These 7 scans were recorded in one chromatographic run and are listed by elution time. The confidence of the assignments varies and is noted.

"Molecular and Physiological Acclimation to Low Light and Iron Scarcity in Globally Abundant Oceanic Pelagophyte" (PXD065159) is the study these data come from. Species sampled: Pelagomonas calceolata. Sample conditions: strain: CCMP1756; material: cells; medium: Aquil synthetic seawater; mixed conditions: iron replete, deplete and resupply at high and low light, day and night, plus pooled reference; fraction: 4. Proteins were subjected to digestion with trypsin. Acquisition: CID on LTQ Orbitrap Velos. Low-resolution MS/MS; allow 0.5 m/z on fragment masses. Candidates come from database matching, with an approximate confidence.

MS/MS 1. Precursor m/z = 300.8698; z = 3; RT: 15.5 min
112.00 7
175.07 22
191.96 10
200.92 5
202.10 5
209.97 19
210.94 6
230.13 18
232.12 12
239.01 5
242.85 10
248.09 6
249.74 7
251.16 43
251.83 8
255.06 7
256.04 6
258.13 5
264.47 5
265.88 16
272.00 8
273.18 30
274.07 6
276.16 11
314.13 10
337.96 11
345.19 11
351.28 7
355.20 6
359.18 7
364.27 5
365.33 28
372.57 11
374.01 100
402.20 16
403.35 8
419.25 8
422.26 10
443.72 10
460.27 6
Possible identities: no reliable match
Observed mass: 899.588 Da

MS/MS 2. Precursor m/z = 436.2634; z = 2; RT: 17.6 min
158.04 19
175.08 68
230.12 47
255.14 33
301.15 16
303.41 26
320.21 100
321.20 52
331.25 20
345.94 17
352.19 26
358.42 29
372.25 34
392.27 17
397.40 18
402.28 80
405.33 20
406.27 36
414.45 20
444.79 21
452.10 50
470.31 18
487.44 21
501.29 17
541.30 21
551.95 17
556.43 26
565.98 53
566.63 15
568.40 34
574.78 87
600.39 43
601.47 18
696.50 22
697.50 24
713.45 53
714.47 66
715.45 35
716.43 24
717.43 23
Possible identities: no peptide assigned
Observed mass: 870.512 Da

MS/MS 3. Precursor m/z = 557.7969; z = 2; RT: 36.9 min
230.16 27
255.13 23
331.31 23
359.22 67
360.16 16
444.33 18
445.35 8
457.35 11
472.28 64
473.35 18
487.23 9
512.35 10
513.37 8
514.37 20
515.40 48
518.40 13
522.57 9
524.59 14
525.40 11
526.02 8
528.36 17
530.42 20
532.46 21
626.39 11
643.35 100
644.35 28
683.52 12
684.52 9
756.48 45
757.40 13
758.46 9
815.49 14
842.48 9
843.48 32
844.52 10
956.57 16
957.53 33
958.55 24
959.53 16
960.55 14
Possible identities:
  (+229.16)-ELPGGC(+57.02)PR - 90%
Formula: C44[13C]4H80N13[15N]O14S | Monoisotopic mass: 1113.5804 Da | Cleavages seen: 5 of 7 | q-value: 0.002 | Observed mass: 1113.579 Da
What each peak is: y6 at 643.35, y7 +L at 756.48, b1 +(+229.16)-E at 359.22, b2 +L at 472.28, b4 +PG at 626.39, b5 +G at 683.52, b6 +C(+57.02) at 843.48, a1 at 331.31, a2 at 444.33, a6 at 815.49, b1 13C at 360.16, b2 13C at 473.35, y6 13C at 644.35, y7 13C at 757.40, b6 13C at 844.52

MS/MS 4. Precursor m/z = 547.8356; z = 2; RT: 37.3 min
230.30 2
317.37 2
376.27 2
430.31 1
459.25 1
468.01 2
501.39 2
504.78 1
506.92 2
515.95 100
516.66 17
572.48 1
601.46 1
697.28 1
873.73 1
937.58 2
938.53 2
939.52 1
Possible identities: unknown
Observed mass: 1093.657 Da

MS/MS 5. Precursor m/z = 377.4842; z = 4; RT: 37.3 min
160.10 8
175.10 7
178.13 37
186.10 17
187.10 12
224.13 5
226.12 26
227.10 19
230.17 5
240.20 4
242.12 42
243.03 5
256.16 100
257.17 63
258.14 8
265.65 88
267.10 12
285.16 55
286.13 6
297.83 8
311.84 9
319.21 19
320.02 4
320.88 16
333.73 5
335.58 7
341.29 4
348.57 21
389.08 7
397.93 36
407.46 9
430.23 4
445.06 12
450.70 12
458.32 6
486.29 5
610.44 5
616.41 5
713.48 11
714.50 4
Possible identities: no confident match
Observed mass: 1505.908 Da

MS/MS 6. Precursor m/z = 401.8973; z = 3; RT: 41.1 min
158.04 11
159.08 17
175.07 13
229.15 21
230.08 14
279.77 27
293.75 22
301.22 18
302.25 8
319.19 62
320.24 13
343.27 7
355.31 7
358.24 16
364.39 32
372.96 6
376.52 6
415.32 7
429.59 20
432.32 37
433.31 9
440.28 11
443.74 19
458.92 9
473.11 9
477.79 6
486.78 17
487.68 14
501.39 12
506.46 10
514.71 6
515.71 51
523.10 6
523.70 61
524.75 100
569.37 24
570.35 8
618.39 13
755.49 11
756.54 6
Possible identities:
  (+229.16)-AREWLSGR - 95%
Formula: C50[13C]4H87N16[15N]O14 | Monoisotopic mass: 1202.6723 Da | Cleavages seen: 6 of 7 | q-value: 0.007 | Observed mass: 1202.670 Da
What each peak is: y1 +R at 175.07, y3 +SG at 319.19, y4 +L at 432.32, y5 +W at 618.39, b2^2 +(+229.16)-AR at 229.15, b3^2 +E at 293.75, b6^2 +WLS at 486.78, b7^2 +G at 515.71, y4-NH3 at 415.32, b2-NH3 at 440.28, b3-NH3 at 569.37, b6-H2O^2 at 477.79, b7-H2O^2 at 506.46, b1 or y3-H2O at 301.22, immonium W at 159.08, y4 13C at 433.31, b3-NH3 13C at 570.35

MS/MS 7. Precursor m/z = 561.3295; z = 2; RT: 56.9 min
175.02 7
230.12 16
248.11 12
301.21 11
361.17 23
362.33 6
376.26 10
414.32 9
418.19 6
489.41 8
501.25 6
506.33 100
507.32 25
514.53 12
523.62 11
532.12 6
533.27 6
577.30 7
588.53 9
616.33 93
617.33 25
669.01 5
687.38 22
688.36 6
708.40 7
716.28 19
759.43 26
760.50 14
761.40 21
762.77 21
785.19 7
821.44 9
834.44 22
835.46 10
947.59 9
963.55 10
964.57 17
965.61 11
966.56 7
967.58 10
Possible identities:
  (+229.16)-ALSDAFLR - 98%
Formula: C48[13C]4H85N12[15N]O14 | Monoisotopic mass: 1120.6443 Da | Cleavages seen: 7 of 7 | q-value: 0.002 | Observed mass: 1120.644 Da
What each peak is: y1 +R at 175.02, y4 +AFL at 506.33, y6 +SD at 708.40, y7 +L at 821.44, b1 +(+229.16)-A at 301.21, b2 +L at 414.32, b3 +S at 501.25, b4 +D at 616.33, b5 +A at 687.38, b6 +F at 834.44, b7 +L at 947.59, y3-NH3 at 418.19, y4 13C at 507.32, b4 13C at 617.33, b5 13C at 688.36, b6 13C at 835.46